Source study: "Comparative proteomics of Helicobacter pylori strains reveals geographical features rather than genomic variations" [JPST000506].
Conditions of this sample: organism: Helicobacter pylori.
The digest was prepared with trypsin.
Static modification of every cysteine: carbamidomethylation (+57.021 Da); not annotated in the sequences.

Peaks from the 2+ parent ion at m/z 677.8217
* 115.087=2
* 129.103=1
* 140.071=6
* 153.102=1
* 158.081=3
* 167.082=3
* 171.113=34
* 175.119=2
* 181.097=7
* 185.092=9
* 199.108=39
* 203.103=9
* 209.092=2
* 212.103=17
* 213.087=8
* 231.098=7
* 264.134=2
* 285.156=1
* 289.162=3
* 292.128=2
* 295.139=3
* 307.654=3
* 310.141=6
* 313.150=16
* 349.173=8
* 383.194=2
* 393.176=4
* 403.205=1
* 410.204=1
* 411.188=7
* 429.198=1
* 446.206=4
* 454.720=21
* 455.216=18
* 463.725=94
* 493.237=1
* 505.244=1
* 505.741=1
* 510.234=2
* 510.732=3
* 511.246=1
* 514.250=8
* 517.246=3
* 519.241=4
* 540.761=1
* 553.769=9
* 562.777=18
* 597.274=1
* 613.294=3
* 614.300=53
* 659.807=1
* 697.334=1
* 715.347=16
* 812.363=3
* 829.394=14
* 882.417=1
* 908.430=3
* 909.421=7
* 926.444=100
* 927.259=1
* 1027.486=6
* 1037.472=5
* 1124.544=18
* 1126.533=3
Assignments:
175.119  y_1 +R
289.162  y_3 +GG
403.205  y_4 +N
517.246  y_5 +N
614.300  y_6 +P
307.654  y_6++
715.347  y_7 +T
829.394  y_8 +N
926.444  y_9 +P
463.725  y_9++
1027.486  y_10 +T
514.250  y_10++
1124.544  y_11 +P
562.777  y_11++
613.294  y_12++ +T
231.098  b_2 +ET
429.198  b_4 +PT
597.274  y_6-NH3
697.334  y_7-H2O
349.173  y_7-H2O++
812.363  y_8-NH3
908.430  y_9-H2O
909.421  y_9-NH3
454.720  y_9-H2O++
455.216  y_9-NH3++
505.244  y_10-H2O++
505.741  y_10-NH3++
553.769  y_11-H2O++
213.087  b_2-H2O
310.141  b_3-H2O
411.188  b_4-H2O
203.103  a_2
171.113  int. TP-CO
181.097  int. TP-H2O
199.108  int. TP
212.103  int. PN
295.139  int. TPN-H2O
313.150  int. TPN
410.204  int. PTPN
Interpretation: ETPTPNTPNNGGR (prob. 99%)
Monoisotopic mass: 1353.6273 Da
Bond coverage: 11 of 12
Measured neutral mass: 1353.629 Da
Residues whose order the peaks leave open: none